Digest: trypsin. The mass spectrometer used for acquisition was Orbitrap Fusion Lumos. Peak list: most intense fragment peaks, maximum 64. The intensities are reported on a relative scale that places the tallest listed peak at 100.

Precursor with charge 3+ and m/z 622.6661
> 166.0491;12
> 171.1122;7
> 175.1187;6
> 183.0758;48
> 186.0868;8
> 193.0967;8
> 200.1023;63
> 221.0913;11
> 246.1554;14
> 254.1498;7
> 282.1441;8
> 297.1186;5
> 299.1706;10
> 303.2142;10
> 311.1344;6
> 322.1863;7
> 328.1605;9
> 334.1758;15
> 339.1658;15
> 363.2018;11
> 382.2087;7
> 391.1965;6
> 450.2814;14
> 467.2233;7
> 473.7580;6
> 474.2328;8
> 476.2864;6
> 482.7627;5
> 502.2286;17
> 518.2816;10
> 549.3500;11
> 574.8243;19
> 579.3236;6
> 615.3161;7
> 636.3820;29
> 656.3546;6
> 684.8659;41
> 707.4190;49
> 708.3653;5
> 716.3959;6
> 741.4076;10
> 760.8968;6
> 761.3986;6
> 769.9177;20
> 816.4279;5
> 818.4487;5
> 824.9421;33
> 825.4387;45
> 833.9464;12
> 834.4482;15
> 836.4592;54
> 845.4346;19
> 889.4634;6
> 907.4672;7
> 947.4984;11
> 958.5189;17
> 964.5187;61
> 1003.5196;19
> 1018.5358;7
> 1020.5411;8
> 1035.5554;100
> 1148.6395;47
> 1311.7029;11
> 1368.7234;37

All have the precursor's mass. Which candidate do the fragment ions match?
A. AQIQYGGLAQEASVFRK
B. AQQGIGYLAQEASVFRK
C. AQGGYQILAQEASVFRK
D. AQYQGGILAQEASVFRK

Candidate B. Matched b and y ions by option: 14 for A, 21 for B, 14 for C and 14 for D.

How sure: confident, 99%
Fragment assignments: y2 303.2142 | y3 450.2814 | y4 549.3500 | y5 636.3820 | y6 707.4190 | y7 836.4592 | y8 964.5187 | y8^2 482.7627 | y9 1035.5554 | y9^2 518.2816 | y10 1148.6395 | y10^2 574.8243 | y11 1311.7029 | y11^2 656.3546 | y12 1368.7234 | y12^2 684.8659 | y13^2 741.4076 | y14^2 769.9177 | y15^2 833.9464 | b2 200.1023 | b3 328.1605 | y7-18 818.4487 | y8-17 947.4984 | y8-18^2 473.7580 | y9-17 1018.5358 | y14-17^2 761.3986 | y15-18^2 824.9421 | y15-17^2 825.4387 | y16-17^2 889.4634 | b2-17 183.0758 | b3-17 311.1344 | internal-GI 171.1122 | internal-QG 186.0868 | internal-GY-28 193.0967 | internal-GY 221.0913 | internal-QGI 299.1706 | internal-IGY 334.1758 | internal-GIGY 391.1965 | y15^2 isotope 834.4482